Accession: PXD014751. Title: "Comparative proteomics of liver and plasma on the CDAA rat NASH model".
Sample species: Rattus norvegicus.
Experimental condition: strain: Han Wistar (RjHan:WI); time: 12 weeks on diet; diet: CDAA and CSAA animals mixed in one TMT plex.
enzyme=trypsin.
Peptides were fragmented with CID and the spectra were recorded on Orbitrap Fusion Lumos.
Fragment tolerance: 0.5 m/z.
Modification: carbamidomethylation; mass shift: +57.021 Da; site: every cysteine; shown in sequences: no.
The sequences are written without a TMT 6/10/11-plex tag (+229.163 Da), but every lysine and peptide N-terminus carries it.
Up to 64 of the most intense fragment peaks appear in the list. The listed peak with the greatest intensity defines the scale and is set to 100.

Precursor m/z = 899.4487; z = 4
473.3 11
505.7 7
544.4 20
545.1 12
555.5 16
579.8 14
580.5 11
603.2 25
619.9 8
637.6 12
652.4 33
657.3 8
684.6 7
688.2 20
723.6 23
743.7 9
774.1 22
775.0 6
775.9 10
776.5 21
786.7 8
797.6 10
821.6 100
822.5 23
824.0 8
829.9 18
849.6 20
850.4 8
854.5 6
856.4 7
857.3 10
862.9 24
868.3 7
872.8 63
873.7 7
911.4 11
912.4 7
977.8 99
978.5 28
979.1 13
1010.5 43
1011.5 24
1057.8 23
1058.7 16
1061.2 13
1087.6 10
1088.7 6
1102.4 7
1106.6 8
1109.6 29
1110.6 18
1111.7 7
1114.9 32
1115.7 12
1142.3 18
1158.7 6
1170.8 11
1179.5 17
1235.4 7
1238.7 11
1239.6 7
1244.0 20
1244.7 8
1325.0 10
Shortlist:
* YAQDFGVVEENCFPYTATDAPCKPK: high
PTMs: only the fixed ones | Theoretical neutral mass: 3593.7779 Da | Protein match: Dipeptidyl peptidase 1 (Ctsc, P80067) | Precursor neutral mass: 3593.766 Da | Order taken from the database: Y1-F5, P14-Y15, P21-K23, P24-K25
Interpreted peaks: 821.6 [b(12)++]; 977.8 [y(13)++]; 1010.5 [b(7)+]; 652.4 [y(13)+++]; 1114.9 [y(15)++]; 1109.6 [b(8)+]; 603.2 [y(12)+++]; 1011.5 [b(7)+ isotope]; 1057.8 [y(14)++]; 723.6 [y(9)++]; 774.1 [y(10)++]; 544.4 [y(5)++]; 688.2 [y(8)++]; 1244.0 [y(17)++]; 1110.6 [b(8)+ isotope]; 1179.5 [y(16)++]; 579.8 [y(6)++]; 637.6 [y(7)++]; 1238.7 [b(9)+]; 911.4 [b(6)+]; 473.3 [y(2)+]; 1087.6 [y(5)+]; 743.7 [y(15)+++]; 1239.6 [b(9)+ isotope]; 912.4 [b(6)+ isotope]; 854.5 [b(5)+]; 1158.7 [y(6)+]; 1088.7 [y(5)+ isotope]